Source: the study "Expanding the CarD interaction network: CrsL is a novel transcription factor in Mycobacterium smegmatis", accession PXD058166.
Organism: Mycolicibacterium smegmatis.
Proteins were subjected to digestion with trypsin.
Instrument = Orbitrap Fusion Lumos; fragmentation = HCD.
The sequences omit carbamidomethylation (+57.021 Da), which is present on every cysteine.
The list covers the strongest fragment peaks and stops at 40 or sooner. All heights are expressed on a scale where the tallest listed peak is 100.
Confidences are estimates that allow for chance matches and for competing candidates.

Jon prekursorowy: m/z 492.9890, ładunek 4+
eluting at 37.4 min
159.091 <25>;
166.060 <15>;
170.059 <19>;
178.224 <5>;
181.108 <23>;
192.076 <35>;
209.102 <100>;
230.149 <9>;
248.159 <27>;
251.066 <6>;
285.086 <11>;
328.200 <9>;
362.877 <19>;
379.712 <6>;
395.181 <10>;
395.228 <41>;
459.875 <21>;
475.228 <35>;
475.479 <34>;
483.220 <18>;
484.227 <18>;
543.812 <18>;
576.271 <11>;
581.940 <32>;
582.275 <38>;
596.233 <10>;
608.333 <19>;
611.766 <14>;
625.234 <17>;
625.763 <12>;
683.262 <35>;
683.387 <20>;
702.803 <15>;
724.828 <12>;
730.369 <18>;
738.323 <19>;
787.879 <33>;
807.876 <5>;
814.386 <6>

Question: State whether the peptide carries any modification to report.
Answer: None.

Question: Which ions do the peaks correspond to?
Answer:
- 159.091: immonium W
- 181.108: a2
- 209.102: b2
- 230.149: y2-H2O
- 248.159: y2
- 362.877: y8+++
- 395.181: b3
- 395.228: y3
- 475.228: y14++++
- 475.479: y14++++ iso1
- 543.812: y8++
- 608.333: y9++
- 625.234: b5
- 730.369: y11++
- 738.323: b11++
- 787.879: y12++

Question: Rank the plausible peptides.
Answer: AHWDDEELRWHVFTK
ID confidence: very strong